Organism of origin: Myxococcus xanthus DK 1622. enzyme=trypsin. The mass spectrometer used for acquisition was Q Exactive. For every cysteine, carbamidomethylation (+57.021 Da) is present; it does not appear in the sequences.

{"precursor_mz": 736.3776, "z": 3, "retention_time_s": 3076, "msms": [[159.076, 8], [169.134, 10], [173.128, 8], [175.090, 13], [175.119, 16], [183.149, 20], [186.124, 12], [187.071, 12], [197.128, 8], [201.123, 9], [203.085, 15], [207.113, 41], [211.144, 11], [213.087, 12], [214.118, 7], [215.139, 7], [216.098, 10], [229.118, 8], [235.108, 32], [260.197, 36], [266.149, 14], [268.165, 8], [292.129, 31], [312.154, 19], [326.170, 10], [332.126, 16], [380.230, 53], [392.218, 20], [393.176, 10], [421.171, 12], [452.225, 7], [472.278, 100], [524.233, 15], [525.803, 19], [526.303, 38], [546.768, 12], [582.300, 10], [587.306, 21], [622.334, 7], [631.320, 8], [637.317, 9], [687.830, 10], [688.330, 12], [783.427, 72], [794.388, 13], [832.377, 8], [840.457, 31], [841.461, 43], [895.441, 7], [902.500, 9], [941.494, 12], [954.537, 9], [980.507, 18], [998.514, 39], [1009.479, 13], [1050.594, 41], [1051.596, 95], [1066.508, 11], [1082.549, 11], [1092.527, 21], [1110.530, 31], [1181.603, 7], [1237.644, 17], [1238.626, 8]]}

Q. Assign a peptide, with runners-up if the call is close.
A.
- NVNRFYTGGTVGGTPVDPDIK: 0.99

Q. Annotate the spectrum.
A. 260.20 (y2), 472.28 (y4), 587.31 (y5), 783.43 (y7), 392.22 (y7²⁺), 941.49 (y9), 998.51 (y10), 214.12 (b2), 631.32 (b5), 794.39 (b6), 895.44 (b7), 1009.48 (b9), 1110.53 (b10), 980.51 (y10-H2O), 1181.60 (y12-NH3), 1237.64 (y13-H2O), 1238.63 (y13-NH3), 1092.53 (b10-H2O), 546.77 (b10-H2O²⁺), 186.12 (a2), 216.10 (int TGG), 312.15 (int PVD), 326.17 (int PDI), 524.23 (int PVDPD), 637.32 (int PVDPDI)
Likely interfering peptide: AYGEPLGPVDTPVR, charge 2, m/z 735.88; its peaks: 175.12 (y1), 235.11 (b2), 292.13 (b3), 421.17 (b4), 688.33 (b7), 840.46 (y8), 1050.59 (y10)